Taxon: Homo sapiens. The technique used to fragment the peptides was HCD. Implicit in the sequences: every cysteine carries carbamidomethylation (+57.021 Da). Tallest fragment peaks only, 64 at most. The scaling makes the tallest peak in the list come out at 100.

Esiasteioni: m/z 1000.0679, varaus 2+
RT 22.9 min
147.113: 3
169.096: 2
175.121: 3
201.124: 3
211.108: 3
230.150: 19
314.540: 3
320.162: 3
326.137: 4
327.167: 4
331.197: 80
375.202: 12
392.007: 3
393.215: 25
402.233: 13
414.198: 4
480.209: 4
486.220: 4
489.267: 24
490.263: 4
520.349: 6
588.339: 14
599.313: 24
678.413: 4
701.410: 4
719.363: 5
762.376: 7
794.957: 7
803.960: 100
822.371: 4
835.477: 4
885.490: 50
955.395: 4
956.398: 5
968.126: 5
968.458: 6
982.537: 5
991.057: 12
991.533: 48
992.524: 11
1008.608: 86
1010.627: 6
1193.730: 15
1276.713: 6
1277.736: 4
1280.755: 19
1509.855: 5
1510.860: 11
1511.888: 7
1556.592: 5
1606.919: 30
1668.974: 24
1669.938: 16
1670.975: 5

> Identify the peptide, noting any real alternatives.
TKYPTQSGKPPLLVSAPSK
Posterior probability: 0.99

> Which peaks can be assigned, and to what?
147.113 = y1; 169.096 = internal-AP; 230.150 = b2; 327.167 = internal-PTQ; 331.197 = y3; 375.202 = b3-H2O; 393.215 = b3; 402.233 = y4; 414.198 = internal-PTQS; 489.267 = y5; 490.263 = b4; 520.349 = internal-PPLLV; 588.339 = y6; 599.313 = internal-PTQSGK; 701.410 = y7; 719.363 = b6; 794.957 = y16-H2O^2+; 803.960 = y16^2+; 885.490 = y17^2+; 991.057 = precursor-H2O^2+; 1008.608 = y10; 1193.730 = y12; 1280.755 = y13; 1509.855 = y15; 1510.860 = b14; 1606.919 = y16

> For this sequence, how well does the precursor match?
The calculated value is m/z 1000.0648, and the resulting error is +3.1 ppm.

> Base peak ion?
The annotation at m/z 803.960 is y16^2+, which stands for the last 16 residues (PTQSGKPPLLVSAPSK), charge 2+.

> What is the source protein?
ATP-dependent RNA helicase DDX24 (DDX24, Q9GZR7), residues 807 to 825.